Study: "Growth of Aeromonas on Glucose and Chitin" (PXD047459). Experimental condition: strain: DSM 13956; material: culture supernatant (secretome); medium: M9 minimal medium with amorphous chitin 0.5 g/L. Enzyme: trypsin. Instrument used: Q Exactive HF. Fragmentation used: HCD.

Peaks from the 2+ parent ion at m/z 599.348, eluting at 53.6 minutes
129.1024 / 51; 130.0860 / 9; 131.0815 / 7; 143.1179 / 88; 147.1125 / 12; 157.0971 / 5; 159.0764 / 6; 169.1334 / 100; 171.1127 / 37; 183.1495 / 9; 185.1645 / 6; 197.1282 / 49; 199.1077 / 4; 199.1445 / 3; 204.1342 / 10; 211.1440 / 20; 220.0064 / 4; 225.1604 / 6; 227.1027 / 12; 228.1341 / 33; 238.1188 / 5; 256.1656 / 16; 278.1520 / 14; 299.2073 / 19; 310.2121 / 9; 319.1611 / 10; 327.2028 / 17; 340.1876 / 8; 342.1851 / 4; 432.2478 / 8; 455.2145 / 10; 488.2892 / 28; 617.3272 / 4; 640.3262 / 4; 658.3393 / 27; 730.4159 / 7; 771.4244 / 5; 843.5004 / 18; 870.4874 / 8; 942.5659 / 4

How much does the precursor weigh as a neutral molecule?
A neutral mass of 1196.681 Da follows from (m/z − 1.00728) × 2.

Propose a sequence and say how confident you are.
ASPVLLEPIMK
How sure: very high

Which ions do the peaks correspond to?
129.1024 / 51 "y1-H2O"; 130.0860 / 9 "y1-NH3"; 131.0815 / 7 "a2"; 143.1179 / 88 "?"; 147.1125 / 12 "y1"; 157.0971 / 5 "?"; 159.0764 / 6 "b2"; 169.1334 / 100 "?"; 171.1127 / 37 "?"; 183.1495 / 9 "?"; 185.1645 / 6 "?"; 197.1282 / 49 "?"; 199.1077 / 4 "?"; 199.1445 / 3 "?"; 204.1342 / 10 "?"; 211.1440 / 20 "?"; 220.0064 / 4 "?"; 225.1604 / 6 "?"; 227.1027 / 12 "?"; 228.1341 / 33 "a3"; 238.1188 / 5 "b3-H2O"; 256.1656 / 16 "?"; 278.1520 / 14 "y2"; 299.2073 / 19 "?"; 310.2121 / 9 "internal-PVL"; 319.1611 / 10 "?"; 327.2028 / 17 "?"; 340.1876 / 8 "internal-LEP"; 342.1851 / 4 "internal-PIM"; 432.2478 / 8 "?"; 455.2145 / 10 "?"; 488.2892 / 28 "y4"; 617.3272 / 4 "y5"; 640.3262 / 4 "?"; 658.3393 / 27 "?"; 730.4159 / 7 "y6"; 771.4244 / 5 "?"; 843.5004 / 18 "y7"; 870.4874 / 8 "?"; 942.5659 / 4 "y8"

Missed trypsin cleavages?
It has none.